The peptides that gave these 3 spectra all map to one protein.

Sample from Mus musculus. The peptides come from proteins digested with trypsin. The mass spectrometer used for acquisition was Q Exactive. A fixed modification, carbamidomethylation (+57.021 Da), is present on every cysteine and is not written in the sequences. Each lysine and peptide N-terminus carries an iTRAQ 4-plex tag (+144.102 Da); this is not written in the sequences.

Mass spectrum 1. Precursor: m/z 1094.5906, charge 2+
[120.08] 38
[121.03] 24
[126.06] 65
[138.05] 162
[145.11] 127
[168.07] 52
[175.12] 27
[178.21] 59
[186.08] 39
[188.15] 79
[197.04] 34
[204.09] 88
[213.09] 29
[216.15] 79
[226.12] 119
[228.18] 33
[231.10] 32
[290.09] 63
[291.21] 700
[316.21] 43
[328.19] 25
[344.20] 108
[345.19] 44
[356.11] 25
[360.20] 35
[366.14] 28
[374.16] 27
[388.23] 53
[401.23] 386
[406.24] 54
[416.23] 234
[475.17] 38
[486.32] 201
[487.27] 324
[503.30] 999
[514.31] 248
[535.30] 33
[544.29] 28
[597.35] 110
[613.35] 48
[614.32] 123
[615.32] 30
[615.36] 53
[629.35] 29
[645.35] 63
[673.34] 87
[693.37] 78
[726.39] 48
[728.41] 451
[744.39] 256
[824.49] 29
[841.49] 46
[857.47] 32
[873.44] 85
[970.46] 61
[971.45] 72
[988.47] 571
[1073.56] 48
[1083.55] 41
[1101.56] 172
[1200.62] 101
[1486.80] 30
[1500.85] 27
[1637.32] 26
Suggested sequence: AQGLTEEDIVFLPQPDK
Confidence: firm, 99%
Interpreted peaks:
- 503.30: y_3
- 291.21: y_1
- 988.47: b_8
- 728.41: y_5
- 401.23: b_3
- 514.31: b_4
- 486.32: a_4
- 1101.56: b_9
- 145.11: whole tag
- 614.32: y_4-NH3
- 226.12: int(PQ)
- 597.35: b_5-H2O
- 344.20: b_2
- 1200.62: b_10
- 873.44: b_7
- 188.15: a_1
- 216.15: b_1
- 971.45: b_8-NH3
- 970.46: b_8-H2O
- 406.24: y_2
- 615.36: b_5
- 388.23: y_2-H2O
- 613.35: y_4-H2O
- 726.39: b_6-H2O
- 1073.56: a_9
- 841.49: y_6
- 316.21: a_2
- 1083.55: b_9-H2O
- 475.17: int(TEED)
- 120.08: imm F
- 231.10: int(TE)
- 213.09: int(PD)
- 328.19: int(DIV)

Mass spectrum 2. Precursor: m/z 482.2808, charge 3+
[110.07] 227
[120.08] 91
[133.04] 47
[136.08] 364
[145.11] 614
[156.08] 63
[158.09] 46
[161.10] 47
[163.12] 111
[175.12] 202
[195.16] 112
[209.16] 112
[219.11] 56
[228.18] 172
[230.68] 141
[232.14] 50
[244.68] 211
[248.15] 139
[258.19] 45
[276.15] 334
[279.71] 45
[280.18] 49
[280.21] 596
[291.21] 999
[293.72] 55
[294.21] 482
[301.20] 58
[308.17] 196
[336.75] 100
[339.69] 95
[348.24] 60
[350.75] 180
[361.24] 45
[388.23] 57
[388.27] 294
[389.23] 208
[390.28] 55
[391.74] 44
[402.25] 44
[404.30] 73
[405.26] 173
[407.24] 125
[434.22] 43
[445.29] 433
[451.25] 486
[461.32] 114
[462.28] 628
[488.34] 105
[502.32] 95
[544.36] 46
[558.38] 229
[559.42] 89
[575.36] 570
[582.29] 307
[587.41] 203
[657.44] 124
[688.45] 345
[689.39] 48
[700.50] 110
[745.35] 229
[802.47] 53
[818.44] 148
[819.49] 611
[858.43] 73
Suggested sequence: KAVLYMCK
Confidence: good, 90%
Interpreted peaks:
- 291.21: y_1
- 145.11: whole tag
- 451.25: y_2
- 294.21: b_3²⁺
- 136.08: imm Y
- 582.29: y_3
- 745.35: y_4
- 244.68: b_2²⁺
- 587.41: b_3
- 350.75: b_4²⁺
- 209.16: b_1²⁺
- 700.50: b_4
- 488.34: b_2
- 559.42: a_3
- 858.43: y_5
- 133.04: imm C(cam)
- 434.22: y_2-NH3

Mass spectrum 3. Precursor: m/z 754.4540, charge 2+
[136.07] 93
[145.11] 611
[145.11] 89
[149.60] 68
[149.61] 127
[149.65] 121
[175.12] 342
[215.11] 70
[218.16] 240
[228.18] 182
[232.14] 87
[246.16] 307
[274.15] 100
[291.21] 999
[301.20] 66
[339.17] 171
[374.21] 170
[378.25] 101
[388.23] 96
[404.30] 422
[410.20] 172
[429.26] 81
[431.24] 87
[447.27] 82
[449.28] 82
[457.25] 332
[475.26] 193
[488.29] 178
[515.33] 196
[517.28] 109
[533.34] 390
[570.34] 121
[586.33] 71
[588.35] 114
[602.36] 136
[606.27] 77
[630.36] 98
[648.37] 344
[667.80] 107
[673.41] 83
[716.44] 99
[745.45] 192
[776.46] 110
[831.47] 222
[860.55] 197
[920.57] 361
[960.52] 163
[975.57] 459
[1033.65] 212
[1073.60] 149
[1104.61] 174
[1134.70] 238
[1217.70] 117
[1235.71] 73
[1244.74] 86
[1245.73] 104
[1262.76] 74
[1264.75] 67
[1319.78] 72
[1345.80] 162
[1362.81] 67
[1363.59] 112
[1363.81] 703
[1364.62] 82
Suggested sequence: TQTLKDELK
Confidence: firm, 99%
Interpreted peaks:
- 291.21: y_1
- 145.11: whole tag
- 975.57: b_6
- 404.30: y_2
- 533.34: y_3
- 920.57: y_5
- 648.37: y_4
- 457.25: b_3-H2O
- 246.16: b_1
- 218.16: a_1
- 1134.70: y_7
- 1033.65: y_6
- 860.55: b_5
- 515.33: y_3-H2O
- 475.26: b_3
- 745.45: p-H2O²⁺
- 488.29: b_6²⁺
- 1104.61: b_7
- 374.21: b_2
- 602.36: int(TLKD)
- 570.34: b_4-H2O
- 1217.70: b_8
- 588.35: b_4
- 517.28: int(KDE)
- 1245.73: y_8-NH3
- 630.36: y_4-H2O
- 388.23: int(KD)
- 1244.74: y_8-H2O
- 447.27: a_3
- 1262.76: y_8

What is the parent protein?
Prostaglandin-H2 D-isomerase (Ptgds, O09114).

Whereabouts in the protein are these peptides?
KAVLYMCK (59-66), TQTLKDELK (152-160), AQGLTEEDIVFLPQPDK (169-185).

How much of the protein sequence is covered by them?
Coverage = 34/189 residues = 18%.